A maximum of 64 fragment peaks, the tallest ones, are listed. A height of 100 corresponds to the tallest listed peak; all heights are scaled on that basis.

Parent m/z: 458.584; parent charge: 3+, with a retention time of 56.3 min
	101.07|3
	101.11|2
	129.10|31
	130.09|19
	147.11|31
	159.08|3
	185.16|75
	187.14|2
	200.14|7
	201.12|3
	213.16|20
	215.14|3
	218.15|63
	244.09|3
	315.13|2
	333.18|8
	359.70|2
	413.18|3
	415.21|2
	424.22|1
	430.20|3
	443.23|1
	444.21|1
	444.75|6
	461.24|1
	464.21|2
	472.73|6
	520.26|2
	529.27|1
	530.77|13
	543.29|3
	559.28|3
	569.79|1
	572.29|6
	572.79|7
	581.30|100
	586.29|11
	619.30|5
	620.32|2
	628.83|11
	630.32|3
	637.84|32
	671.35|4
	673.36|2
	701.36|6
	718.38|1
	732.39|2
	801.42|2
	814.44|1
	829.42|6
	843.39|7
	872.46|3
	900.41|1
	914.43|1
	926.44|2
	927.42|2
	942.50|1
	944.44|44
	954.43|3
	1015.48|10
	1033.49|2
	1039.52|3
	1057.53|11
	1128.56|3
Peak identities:
| m/z | ion |
|---|---|
| 101.07 | immonium Q |
| 101.11 | immonium K |
| 129.10 | y1-H2O |
| 130.09 | y1-NH3 |
| 147.11 | y1 |
| 159.08 | int(TG) |
| 185.16 | a2 |
| 187.14 | int(LT-CO) |
| 200.14 | y2-H2O |
| 201.12 | y2-NH3 |
| 213.16 | b2 |
| 215.14 | int(LT) |
| 218.15 | y2 |
| 244.09 | int(QD) |
| 315.13 | int(AQD) |
| 333.18 | y3 |
| 430.20 | int(TGDR) |
| 443.23 | y4-H2O |
| 444.21 | y4-NH3 |
| 444.75 | y8²⁺ |
| 461.24 | y4 |
| 530.77 | y10²⁺ |
| 569.79 | b11-H2O²⁺ |
| 572.29 | y11-H2O²⁺ |
| 572.79 | y11-NH3²⁺ |
| 581.30 | y11²⁺ |
| 619.30 | y6 |
| 628.83 | y12-H2O²⁺ |
| 637.84 | y12²⁺ |
| 732.39 | y7 |
Likeliest peptide: VLTGDRISAQDAK
Posterior probability: 99%
Protein: Enoyl-CoA hydratase, mitochondrial (ECHS1, P30084); Species: Homo sapiens; Measured neutral mass: 1372.730 Da

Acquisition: Species sampled: Homo sapiens. Recorded for this sample: method: Q Exactive, LC-MS/MS. Fragmentation by HCD.